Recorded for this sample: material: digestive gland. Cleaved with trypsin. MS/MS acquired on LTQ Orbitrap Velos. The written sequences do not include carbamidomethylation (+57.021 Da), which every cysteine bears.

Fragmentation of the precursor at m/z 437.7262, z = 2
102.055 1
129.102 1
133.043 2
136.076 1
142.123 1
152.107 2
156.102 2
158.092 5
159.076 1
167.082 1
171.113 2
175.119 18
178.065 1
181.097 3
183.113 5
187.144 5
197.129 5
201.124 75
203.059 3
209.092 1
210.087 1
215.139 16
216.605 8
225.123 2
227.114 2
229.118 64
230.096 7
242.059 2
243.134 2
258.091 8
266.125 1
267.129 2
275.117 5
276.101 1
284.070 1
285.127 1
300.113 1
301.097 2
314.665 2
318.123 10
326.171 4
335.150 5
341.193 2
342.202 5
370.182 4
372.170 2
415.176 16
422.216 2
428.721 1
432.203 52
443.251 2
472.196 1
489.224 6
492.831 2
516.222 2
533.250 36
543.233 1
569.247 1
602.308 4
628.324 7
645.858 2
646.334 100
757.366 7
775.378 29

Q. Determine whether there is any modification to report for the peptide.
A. Modifications to report: none.

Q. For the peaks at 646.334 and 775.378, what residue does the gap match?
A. Difference 129.044, in line with glutamate (E) (residue mass 129.043).

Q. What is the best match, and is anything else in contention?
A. {"VELTPCR": "very strong"}

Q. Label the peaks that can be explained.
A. imm. E 102.055, imm. C(cam) 133.043, y1-NH3 158.092, y1 175.119, internal LT-CO 187.144, internal LT-H2O 197.129, a2 201.124, internal LT 215.139, internal EL-H2O 225.123, b2 229.118, internal PC-CO 230.096, internal EL 243.134, internal PC 258.091, y4(2+) 267.129, y5-H2O(2+) 314.665, y2-NH3 318.123, y2 335.150, b3 342.202, y3-NH3 415.176, parent-H2O(2+) 428.721, y3 432.203, b4 443.251, y4-NH3 516.222, y4 533.250, y5-H2O 628.324, y5 646.334, y6-H2O 757.366, y6 775.378

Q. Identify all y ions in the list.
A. y1, y2, y3, y4, y5 and y6.